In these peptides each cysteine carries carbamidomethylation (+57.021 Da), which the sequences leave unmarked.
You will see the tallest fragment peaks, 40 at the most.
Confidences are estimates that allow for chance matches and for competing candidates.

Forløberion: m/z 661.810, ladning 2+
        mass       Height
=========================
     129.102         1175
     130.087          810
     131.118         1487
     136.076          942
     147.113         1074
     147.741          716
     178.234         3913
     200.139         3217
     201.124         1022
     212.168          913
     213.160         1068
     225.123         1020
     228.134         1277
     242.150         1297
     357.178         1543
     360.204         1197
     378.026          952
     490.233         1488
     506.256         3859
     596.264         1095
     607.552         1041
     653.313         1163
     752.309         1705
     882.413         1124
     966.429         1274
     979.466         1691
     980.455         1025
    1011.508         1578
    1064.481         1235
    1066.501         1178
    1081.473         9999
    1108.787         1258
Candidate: LQDTLDMTEEK (near certain)
Mods: none
Calculated monoisotopic mass: 1321.6071 Da
Backbone bonds with an ion: 4 of 10
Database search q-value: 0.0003
Residues whose order the peaks leave open: L1-Q2, T4-L5, D6-E10
Annotation: {"129.102": "y1-H2O", "130.087": "y1-NH3", "147.113": "y1", "225.123": "b2-NH3", "242.150": "b2", "357.178": "b3", "596.264": "y10-H2O++", "752.309": "y6", "1081.473": "y9"}

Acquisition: The study covers Spodoptera frugiperda and Trichoplusia ni. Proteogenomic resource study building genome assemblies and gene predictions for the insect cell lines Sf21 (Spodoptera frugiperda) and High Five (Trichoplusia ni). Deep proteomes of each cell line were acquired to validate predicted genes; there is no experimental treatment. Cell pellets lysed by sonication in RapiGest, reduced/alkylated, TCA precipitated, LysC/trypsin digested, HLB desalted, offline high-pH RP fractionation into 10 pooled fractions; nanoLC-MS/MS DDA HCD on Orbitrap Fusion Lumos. The sample: strain: High Five; material: cells; extract: tryptic peptides, high pH reversed-phase prefractionated; method: MaxQuant Andromeda peak list, HCD FTMS. Proteins were digested with trypsin. Processing: isotope clusters collapsed and converted to charge 1; other peaks left as measured.